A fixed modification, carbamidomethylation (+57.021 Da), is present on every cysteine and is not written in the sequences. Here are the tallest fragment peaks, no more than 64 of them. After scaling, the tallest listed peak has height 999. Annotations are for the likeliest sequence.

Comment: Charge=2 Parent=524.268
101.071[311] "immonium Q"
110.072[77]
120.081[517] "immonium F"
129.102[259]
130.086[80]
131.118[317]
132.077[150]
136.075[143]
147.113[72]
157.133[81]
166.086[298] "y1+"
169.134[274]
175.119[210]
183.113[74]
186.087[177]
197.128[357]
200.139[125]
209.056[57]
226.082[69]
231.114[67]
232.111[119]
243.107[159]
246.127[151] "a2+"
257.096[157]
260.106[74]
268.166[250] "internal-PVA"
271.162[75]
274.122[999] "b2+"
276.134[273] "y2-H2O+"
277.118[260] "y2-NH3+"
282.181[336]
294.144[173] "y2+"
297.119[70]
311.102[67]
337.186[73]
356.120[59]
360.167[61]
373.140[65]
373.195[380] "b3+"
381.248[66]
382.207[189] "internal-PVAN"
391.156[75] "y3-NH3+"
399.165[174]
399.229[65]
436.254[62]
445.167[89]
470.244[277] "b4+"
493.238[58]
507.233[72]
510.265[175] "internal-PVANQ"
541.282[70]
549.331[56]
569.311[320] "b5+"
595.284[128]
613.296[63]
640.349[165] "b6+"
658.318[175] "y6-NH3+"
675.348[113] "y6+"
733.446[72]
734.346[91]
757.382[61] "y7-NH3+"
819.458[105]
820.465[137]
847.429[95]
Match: LCVPVANQF
Confidence: very high, 99%
Molecular formula: C47H74N12O13S | Calculated mass: 1046.5219 Da | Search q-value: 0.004 | Source protein: Cytochrome b-c1 complex subunit 7, mitochondrial (QCR7, P00128) | Protein positions: 24-32 | Measured neutral mass: 1046.521 Da | Peptide ends: one end was not made by the enzyme

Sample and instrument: The sample is from Saccharomyces cerevisiae. The protein sample was treated with trypsin for digestion. Data acquired on Orbitrap Exploris 480.